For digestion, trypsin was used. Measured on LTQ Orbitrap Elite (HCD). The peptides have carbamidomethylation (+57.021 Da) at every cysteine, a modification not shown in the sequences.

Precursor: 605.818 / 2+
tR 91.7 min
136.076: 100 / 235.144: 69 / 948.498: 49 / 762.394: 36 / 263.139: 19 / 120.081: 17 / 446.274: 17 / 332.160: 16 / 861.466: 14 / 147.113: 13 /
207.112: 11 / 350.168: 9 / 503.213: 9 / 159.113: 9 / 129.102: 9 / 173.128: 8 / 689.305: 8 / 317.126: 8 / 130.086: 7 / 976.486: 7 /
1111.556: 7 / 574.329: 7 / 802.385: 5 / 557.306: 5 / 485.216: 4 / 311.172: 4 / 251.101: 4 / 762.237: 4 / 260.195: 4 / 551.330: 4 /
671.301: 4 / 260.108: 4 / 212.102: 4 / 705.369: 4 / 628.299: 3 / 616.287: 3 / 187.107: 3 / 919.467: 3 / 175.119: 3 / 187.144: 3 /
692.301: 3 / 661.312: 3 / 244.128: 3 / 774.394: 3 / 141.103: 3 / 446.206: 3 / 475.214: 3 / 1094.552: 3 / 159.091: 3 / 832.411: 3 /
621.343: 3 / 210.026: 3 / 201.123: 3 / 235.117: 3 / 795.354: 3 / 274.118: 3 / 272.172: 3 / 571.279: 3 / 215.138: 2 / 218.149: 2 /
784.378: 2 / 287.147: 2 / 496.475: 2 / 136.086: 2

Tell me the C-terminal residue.
It is lysine (K).

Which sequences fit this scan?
{"VYSVGMQWLK": "confident"}

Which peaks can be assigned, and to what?
y1-H2O+: 129.102
y1-NH3+: 130.086
imm Y: 136.076
y1+: 147.113
imm W: 159.091
internal-SV-CO: 159.113
internal-SV: 187.107
a2+: 235.144
internal-SVG: 244.128
internal-YS: 251.101
y2+: 260.195
b2+: 263.139
internal-GMQ: 317.126
b3-H2O+: 332.160
b3+: 350.168
y3+: 446.274
y4-NH3+: 557.306
y4+: 574.329
y5+: 705.369
y6+: 762.394
y7+: 861.466
y8+: 948.498
y9-NH3+: 1094.552
y9+: 1111.556

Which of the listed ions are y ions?
y1, y2, y3, y4, y5, y6, y7, y8 and y9.